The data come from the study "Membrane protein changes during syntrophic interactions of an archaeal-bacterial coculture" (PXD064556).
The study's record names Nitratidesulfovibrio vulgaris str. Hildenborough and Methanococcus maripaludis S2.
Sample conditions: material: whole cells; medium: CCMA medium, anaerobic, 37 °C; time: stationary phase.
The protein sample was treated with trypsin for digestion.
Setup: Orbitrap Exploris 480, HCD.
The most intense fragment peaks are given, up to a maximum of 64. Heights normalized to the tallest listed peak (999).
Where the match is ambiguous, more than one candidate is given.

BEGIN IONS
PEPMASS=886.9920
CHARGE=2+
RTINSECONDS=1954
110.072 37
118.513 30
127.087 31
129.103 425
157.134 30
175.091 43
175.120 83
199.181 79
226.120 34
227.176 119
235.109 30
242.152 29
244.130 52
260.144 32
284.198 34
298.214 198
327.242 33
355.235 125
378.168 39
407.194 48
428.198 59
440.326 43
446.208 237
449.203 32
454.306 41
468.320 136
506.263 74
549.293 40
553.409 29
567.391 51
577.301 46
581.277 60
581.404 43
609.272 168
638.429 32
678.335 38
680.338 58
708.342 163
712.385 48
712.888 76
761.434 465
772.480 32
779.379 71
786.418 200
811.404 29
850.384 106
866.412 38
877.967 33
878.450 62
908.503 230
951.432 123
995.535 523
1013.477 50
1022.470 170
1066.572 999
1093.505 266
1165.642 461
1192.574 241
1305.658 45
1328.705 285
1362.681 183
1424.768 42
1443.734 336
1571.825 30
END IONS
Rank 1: LIAIGIVAATGDETATEK
Confidence: near certain, 99%
Alternative assignments: none found
Modifications: none
Molecular formula: C77H133N19O28
Monoisotopic mass: 1771.9567 Da
Error: +7.2 ppm
Intensity explained: 32%
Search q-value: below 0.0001
Protein: Carboxymuconolactone decarboxylase-like domain-containing protein (MMP1156, Q6LY37)
Order not fixed by the main ion series: G11-D12, T14-K18
What each peak is: 129.10 = y1-H2O+, 199.18 = a2+, 226.12 = int(AAT-H2O), 227.18 = b2+, 242.15 = int(AIG), 244.13 = int(AAT), 284.20 = int(IGI), 298.21 = b3+, 355.24 = int(IAIG), 440.33 = a5+, 468.32 = b5+, 549.29 = y5+, 553.41 = a6+, 581.40 = b6+, 678.34 = y6+, 850.38 = y8+, 951.43 = y9+, 1022.47 = y10+, 1093.51 = y11+, 1192.57 = y12+, 1305.66 = y13+, 1362.68 = y14+
Probable co-eluting peptide: AMKDYVASFPYAAIAR (2+, m/z 887.46): 175.12 = y1+, 446.21 = b4+, 609.27 = b5+, 708.34 = b6+, 761.43 = y7+, 779.38 = b7+, 866.41 = b8+, 908.50 = y8+, 995.54 = y9+, 1013.48 = b9+, 1066.57 = y10+, 1165.64 = y11+, 1328.71 = y12+, 1443.73 = y13+, 1571.83 = y14+